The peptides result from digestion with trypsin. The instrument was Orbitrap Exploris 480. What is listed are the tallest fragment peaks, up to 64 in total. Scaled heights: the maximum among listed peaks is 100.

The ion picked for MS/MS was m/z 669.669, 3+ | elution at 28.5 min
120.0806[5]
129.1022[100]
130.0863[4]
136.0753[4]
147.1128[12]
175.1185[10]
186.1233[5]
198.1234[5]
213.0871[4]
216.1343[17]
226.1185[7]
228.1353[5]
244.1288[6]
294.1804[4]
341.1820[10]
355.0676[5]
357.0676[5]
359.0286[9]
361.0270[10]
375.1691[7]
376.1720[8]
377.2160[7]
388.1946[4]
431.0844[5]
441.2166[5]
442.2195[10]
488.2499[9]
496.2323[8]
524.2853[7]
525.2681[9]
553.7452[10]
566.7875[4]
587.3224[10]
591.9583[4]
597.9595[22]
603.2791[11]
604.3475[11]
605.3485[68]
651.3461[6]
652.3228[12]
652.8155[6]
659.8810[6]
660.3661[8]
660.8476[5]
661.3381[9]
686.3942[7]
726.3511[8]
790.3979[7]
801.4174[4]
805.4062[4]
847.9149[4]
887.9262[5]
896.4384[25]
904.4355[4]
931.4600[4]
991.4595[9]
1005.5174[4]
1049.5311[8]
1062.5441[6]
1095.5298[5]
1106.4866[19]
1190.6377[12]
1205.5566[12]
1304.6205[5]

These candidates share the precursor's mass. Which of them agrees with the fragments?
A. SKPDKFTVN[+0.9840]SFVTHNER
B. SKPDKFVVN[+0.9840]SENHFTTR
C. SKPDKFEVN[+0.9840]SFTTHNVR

(B)

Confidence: high
Matched peaks:
- 120.08: immonium F
- 175.12: y1+
- 198.12: b2-H2O+
- 216.13: b2+
- 341.18: int(KPD)
- 377.22: y3+
- 388.19: y6++
- 488.25: int(PDKF)
- 496.23: y8++
- 524.29: y4+
- 553.75: y9++
- 587.32: int(PDKFV)
- 597.96: y15+++
- 603.28: y10++
- 652.82: y11++
- 661.34: y5+
- 726.35: y12++
- 790.40: y13++
- 847.91: y14++
- 887.93: y15-NH3++
- 896.44: y15++
- 904.44: y7+
- 991.46: y8+
- 1106.49: y9+
- 1205.56: y10+
- 1304.62: y11+